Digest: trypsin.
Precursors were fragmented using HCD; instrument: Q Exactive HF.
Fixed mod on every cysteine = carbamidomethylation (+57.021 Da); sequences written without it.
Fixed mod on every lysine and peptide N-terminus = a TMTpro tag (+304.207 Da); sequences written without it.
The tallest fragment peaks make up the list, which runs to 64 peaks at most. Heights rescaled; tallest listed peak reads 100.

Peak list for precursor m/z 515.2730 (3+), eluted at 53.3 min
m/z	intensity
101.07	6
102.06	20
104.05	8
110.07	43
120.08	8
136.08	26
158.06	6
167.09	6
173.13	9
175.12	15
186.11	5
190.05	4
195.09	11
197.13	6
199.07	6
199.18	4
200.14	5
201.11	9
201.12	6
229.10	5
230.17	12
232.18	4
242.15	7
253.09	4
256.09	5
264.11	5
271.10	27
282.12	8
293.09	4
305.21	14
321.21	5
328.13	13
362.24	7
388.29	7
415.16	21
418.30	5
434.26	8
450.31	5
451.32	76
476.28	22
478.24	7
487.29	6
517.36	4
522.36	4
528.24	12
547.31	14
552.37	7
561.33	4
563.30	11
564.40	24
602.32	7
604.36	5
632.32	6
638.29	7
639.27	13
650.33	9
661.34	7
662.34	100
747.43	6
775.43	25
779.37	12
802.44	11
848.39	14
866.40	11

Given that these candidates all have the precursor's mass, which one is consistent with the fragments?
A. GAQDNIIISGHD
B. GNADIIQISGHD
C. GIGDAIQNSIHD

(B)

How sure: 99%
Assigned peaks:
y2 +HD 271.10
y3 +G 328.13
y4 +S 415.16
y5 +I 528.24
b1 +G 362.24
b2 +N 476.28
b3 +A 547.31
b4 +D 662.34
b5 +I 775.43
y2-H2O 253.09
y6-H2O 638.29
y6-NH3 639.27
a5 747.43
int(SGH-H2O) 264.11
int(SGH) 282.12
Q immonium 101.07
H immonium 110.07
intact tag 305.21